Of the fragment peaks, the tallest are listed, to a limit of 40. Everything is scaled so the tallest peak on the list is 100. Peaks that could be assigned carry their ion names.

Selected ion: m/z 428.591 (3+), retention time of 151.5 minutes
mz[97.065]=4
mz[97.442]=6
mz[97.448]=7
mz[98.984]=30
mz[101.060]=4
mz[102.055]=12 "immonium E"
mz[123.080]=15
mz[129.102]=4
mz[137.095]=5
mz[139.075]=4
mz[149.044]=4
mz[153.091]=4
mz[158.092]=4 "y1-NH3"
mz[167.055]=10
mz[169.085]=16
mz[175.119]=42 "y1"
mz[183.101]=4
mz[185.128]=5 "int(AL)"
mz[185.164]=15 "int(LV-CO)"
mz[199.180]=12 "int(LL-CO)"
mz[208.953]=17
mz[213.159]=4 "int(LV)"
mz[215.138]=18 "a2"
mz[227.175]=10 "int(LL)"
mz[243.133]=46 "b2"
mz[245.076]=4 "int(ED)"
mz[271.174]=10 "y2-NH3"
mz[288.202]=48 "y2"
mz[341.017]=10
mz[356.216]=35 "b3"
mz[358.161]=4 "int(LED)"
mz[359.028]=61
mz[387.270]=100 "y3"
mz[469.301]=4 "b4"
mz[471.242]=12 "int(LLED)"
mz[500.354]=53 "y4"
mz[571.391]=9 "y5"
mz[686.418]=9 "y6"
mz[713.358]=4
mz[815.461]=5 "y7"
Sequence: IELLEDALVLR
Match confidence: secure
Elemental formula: C58H102N14O18; Calculated monoisotopic mass: 1282.7497 Da; Matched intensity: 69%; Backbone bonds with an ion: 9 of 10; Protein match: Synaptosomal-associated protein 47 (Snap47, Q8R570); Precursor neutral mass: 1282.751 Da; Residues the ladder does not order: I1-E2

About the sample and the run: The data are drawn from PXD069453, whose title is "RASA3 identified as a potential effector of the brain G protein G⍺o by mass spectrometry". The sample is from Mus musculus. Sample details: material: whole brain lysate immunoprecipitate; treatment: anti-Gαo IP, GDP; dose: 100 µM nucleotide; extract: gel plug in-gel tryptic digest. The digesting enzyme was trypsin. The spectra come from Q Exactive Plus, and fragmentation was by HCD.